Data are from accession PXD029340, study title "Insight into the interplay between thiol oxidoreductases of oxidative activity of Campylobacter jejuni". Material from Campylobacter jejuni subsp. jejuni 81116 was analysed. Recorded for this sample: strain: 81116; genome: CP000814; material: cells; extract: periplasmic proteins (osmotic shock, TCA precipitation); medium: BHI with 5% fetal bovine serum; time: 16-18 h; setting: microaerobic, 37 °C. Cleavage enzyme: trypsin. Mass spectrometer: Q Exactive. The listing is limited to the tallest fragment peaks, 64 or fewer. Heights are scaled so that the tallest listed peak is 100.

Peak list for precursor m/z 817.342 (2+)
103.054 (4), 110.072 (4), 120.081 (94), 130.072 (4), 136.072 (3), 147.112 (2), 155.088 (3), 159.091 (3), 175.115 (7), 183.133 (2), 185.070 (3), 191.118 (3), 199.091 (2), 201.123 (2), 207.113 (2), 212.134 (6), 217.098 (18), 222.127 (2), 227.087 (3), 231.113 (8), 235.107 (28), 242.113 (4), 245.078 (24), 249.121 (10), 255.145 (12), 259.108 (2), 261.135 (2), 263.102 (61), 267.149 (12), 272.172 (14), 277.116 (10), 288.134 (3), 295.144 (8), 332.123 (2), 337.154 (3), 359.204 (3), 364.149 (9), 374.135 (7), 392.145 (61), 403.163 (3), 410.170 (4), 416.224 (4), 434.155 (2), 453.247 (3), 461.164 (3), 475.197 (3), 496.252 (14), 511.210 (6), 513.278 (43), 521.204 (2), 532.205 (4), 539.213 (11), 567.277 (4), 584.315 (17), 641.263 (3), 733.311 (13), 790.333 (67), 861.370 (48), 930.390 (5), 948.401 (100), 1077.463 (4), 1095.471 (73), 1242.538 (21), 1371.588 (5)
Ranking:
  FDEFFSAGC[Methylthio]APGSPR | 99%
Modifications: methylthio (MMTS) blocking on C9
Share of listed intensity explained: 86%
Backbone bonds with an ion: 12 of 14
From protein: Serotransferrin (TF, Q29443)
Position in protein: 499-513
Organism: Bos taurus
Precursor neutral mass: 1632.669 Da
Residues whose order the peaks leave open: F1-D2, P14-R15
Fragment assignments:
- y2, 272.172
- y3, 359.204
- y4, 416.224
- y5, 513.278
- y6, 584.315
- y7, 733.311
- y8, 790.333
- y9, 861.370
- y10, 948.401
- y11, 1095.471
- y12, 1242.538
- y13, 1371.588
- b2, 263.102
- b3, 392.145
- b4, 539.213
- y2-NH3, 255.145
- y5-NH3, 496.252
- y10-H2O, 930.390
- y11-H2O, 1077.463
- b3-H2O, 374.135
- b4-H2O, 521.204
- a2, 235.107
- a3, 364.149
- int(PGS), 242.113
- int(DE), 245.078
- int(EF-CO), 249.121
- int(EF-H2O), 259.108
- int(FF-CO), 267.149
- int(EF), 277.116
- int(FF), 295.144
- F immonium, 120.081